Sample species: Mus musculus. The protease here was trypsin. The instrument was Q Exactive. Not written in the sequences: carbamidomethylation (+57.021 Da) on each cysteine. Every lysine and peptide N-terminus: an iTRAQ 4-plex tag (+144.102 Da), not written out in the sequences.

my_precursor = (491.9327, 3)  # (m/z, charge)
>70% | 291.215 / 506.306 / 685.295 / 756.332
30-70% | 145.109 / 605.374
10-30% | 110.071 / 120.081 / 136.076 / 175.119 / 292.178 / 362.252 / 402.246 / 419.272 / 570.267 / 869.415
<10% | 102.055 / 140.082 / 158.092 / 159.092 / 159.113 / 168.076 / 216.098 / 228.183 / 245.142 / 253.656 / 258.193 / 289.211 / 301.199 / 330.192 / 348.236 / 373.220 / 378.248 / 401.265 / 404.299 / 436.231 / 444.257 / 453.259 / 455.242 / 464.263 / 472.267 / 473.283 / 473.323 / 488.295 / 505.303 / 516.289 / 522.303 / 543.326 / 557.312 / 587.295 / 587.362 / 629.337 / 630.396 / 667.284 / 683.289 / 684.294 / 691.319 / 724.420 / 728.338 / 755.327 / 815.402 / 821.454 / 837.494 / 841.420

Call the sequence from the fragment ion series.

A neutral mass of 1472.776 Da follows from the precursor at m/z 491.9327 with charge 3+.

From the C-terminus, the y series, with water plus one proton (19.018) as its origin:
y1 291.215: +272.197 = K(+144.10)
y2 419.272: +128.057 = Q
y3 506.306: +87.034 = S
y4 605.374: +99.068 = V
From: last y ion; to: whole peptide (MH+); difference: 868.41 = a stretch that the mass alone does not identify

With a proton (1.007) as the starting point, the b ladder from the N-terminus reads:
b1 292.178: +291.171 = F with the terminal +144.10
b2 455.242: +163.064 = Y
b3 570.267: +115.025 = D
b4 685.295: +115.028 = D
b5 756.332: +71.037 = A
b6 869.415: +113.083 = L/I

The peptide comes out as FYDDAIVSQK, calculated mass 1472.775 Da. These steps cannot tell L from I.

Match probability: 99%
Peaks accounted for:
120.081 → F immonium
136.076 → Y immonium
145.109 → cleaved tag
216.098 → internal SQ
245.142 → y3-NH3++
253.656 → y3++
291.215 → y1+
292.178 → b1+
401.265 → y2-H2O+
402.246 → y2-NH3+
419.272 → y2+
455.242 → b2+
488.295 → y3-H2O+
506.306 → y3+
570.267 → b3+
587.362 → y4-H2O+
605.374 → y4+
667.284 → b4-H2O+
685.295 → b4+
728.338 → a5+
756.332 → b5+
841.420 → a6+
869.415 → b6+